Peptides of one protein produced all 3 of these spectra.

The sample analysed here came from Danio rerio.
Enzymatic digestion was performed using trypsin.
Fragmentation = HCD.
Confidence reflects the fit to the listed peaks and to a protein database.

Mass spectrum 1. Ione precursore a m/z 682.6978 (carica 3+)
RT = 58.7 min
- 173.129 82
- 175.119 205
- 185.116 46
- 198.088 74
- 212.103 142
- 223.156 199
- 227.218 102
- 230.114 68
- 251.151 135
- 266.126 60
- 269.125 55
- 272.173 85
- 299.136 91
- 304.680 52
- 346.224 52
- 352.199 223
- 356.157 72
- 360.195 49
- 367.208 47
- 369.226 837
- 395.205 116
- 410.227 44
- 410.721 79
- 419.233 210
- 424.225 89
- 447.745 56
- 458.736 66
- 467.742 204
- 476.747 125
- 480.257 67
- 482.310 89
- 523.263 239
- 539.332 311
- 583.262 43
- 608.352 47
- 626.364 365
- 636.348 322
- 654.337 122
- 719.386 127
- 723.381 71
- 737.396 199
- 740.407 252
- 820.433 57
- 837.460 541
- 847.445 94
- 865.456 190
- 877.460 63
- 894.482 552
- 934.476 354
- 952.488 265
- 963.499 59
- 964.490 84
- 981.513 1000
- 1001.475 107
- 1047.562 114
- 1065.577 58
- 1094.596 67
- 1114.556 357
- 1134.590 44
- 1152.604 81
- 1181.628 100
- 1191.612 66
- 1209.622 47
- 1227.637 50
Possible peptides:
* ASVHQLTQSLSGPNSGLPPR (99%)
Assignments: [(175.119, "y1"), (185.116, "y3^2+"), (212.103, "internal PN"), (230.114, "internal TQ"), (266.126, "internal HQ"), (269.125, "internal GPN"), (272.173, "y2"), (299.136, "internal PNS"), (304.680, "y6-18^2+"), (352.199, "y3-17"), (356.157, "internal SGPN"), (360.195, "b7-18^2+"), (367.208, "a4"), (369.226, "y3"), (395.205, "b4"), (410.227, "y8-18^2+"), (410.721, "y8-17^2+"), (419.233, "y8^2+"), (424.225, "b8-18^2+"), (447.745, "y9^2+"), (467.742, "b9-18^2+"), (476.747, "b9^2+"), (482.310, "y4"), (523.263, "b5"), (539.332, "y5"), (608.352, "y6-18"), (626.364, "y6"), (636.348, "b6"), (719.386, "b7-18"), (723.381, "y7-17"), (737.396, "b7"), (740.407, "y7"), (820.433, "y8-17"), (837.460, "y8"), (847.445, "b8-18"), (865.456, "b8"), (877.460, "y9-17"), (894.482, "y9"), (934.476, "b9-18"), (952.488, "b9"), (963.499, "y10-18"), (964.490, "y10-17"), (981.513, "y10"), (1047.562, "b10-18"), (1065.577, "b10"), (1094.596, "y11"), (1134.590, "b11-18"), (1152.604, "b11"), (1181.628, "y12"), (1191.612, "b12-18"), (1209.622, "b12")]
Another precursor seems to contribute: HILTAAYDTGFR, charge 2, m/z 682.85; its peaks: b2 251.151, y4 480.257, y9 1001.475, y10 1114.556, y11 1227.637

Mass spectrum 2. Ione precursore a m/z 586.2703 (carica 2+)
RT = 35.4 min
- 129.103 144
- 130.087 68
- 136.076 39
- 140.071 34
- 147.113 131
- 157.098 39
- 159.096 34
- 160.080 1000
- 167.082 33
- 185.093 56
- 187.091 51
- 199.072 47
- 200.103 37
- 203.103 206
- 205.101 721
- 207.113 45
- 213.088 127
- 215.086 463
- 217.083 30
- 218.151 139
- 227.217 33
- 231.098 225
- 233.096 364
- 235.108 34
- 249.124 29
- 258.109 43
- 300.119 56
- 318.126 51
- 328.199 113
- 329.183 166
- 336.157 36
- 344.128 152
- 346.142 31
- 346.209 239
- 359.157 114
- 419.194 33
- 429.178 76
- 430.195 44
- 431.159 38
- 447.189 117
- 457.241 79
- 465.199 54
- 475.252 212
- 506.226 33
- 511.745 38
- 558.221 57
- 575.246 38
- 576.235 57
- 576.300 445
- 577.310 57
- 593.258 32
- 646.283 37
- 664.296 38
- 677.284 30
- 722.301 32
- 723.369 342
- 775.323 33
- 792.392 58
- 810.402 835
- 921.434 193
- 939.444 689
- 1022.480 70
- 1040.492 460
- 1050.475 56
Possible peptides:
* MTESFTEQAK (99%)
Assignments: [(129.103, "y1-18"), (130.087, "y1-17"), (147.113, "y1"), (199.072, "internal ES-18"), (200.103, "internal QA"), (203.103, "internal TE-28"), (205.101, "a2"), (207.113, "internal SF-28"), (213.088, "internal TE-18"), (215.086, "b2-18"), (217.083, "internal ES"), (218.151, "y2"), (231.098, "internal TE"), (233.096, "b2"), (235.108, "internal SF"), (249.124, "internal FT"), (258.109, "internal EQ"), (328.199, "y3-18"), (329.183, "y3-17"), (336.157, "internal SFT"), (344.128, "b3-18"), (346.209, "y3"), (359.157, "internal TEQ"), (430.195, "internal TEQA"), (431.159, "b4-18"), (457.241, "y4-18"), (465.199, "internal TESF"), (475.252, "y4"), (506.226, "internal FTEQ"), (511.745, "y9-18^2+"), (576.300, "y5"), (723.369, "y6"), (792.392, "y7-18"), (810.402, "y7"), (921.434, "y8-18"), (939.444, "y8"), (1022.480, "y9-18"), (1040.492, "y9")]

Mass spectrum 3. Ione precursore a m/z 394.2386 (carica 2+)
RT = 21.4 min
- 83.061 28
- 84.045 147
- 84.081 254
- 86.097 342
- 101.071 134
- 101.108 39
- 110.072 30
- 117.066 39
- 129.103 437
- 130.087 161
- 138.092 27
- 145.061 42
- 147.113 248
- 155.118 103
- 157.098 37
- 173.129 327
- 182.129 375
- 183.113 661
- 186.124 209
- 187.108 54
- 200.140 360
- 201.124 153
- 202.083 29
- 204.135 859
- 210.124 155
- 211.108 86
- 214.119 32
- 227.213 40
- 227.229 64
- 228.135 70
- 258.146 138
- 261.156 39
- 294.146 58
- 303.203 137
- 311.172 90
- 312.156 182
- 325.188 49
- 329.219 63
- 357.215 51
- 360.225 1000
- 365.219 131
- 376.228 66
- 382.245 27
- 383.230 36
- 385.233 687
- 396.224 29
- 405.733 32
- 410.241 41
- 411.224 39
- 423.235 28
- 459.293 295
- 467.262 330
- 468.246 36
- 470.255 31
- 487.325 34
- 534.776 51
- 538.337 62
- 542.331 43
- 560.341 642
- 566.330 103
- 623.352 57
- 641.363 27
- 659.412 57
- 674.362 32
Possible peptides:
* QVTVGVGK (99%)
Assignments: [(84.045, "imm(Q-17)"), (84.081, "imm(K-17)"), (101.071, "a1"), (101.108, "imm(K)"), (129.103, "y1-18"), (130.087, "y1-17"), (147.113, "y1"), (157.098, "internal VG"), (173.129, "internal VT-28"), (183.113, "internal VT-18"), (186.124, "y2-18"), (187.108, "y2-17"), (200.140, "a2"), (201.124, "internal VT"), (204.135, "y2"), (210.124, "b2-18"), (211.108, "b2-17"), (214.119, "internal GVG"), (228.135, "b2"), (258.146, "internal TVG"), (303.203, "y3"), (311.172, "b3-18"), (312.156, "b3-17"), (357.215, "internal VTVG"), (360.225, "y4"), (385.233, "prec-18^2+"), (410.241, "b4-18"), (411.224, "b4-17"), (459.293, "y5"), (467.262, "b5-18"), (468.246, "b5-17"), (542.331, "y6-18"), (560.341, "y6"), (566.330, "b6-18"), (623.352, "b7-18"), (641.363, "b7"), (659.412, "y7")]

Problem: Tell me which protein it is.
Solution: Dihydropteridine reductase (qdprb.2, A0A2R8PY37).

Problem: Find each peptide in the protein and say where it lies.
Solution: MTESFTEQAK (68-77), QVTVGVGK (78-85), ASVHQLTQSLSGPNSGLPPR (167-186).

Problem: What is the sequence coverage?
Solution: Residues covered: 38; residues in the protein: 257; coverage: 15%.